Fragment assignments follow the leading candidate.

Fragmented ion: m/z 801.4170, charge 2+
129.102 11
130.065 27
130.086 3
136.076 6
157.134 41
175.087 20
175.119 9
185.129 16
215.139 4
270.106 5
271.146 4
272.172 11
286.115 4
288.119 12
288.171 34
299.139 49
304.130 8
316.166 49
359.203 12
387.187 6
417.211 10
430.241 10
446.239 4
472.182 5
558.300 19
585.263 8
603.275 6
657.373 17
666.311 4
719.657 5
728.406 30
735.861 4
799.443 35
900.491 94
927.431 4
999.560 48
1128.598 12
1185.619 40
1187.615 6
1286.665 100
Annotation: y1 175.119; internal TGE-H2O 270.106; y2 272.172; internal TGE 288.119; a2 288.171; internal W[Oxidation]T 304.130; b2 316.166; y3 359.203; internal TGEV 387.187; b3 417.211; y4 430.241; y5 558.300; b5-H2O 585.263; b5 603.275; y6 657.373; y7 728.406; y8 799.443; y9 900.491; y10 999.560; y11 1128.598; y12 1185.619; y13 1286.665
Proposed peptides:
  LW[Oxidation]TGEVTAAVQASPR: 0.70
Precursor neutral mass: 1600.819 Da

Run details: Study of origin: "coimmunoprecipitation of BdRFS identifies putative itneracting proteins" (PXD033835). Species: Brachypodium distachyon. Conditions of this sample: material: leaf; health: healthy; extract: co-immunoprecipitation eluate, in-gel trypsin digest. Digestion enzyme: trypsin. Instrument used: Q Exactive HF. Charge deconvolution was applied to those fragments whose charge was readable.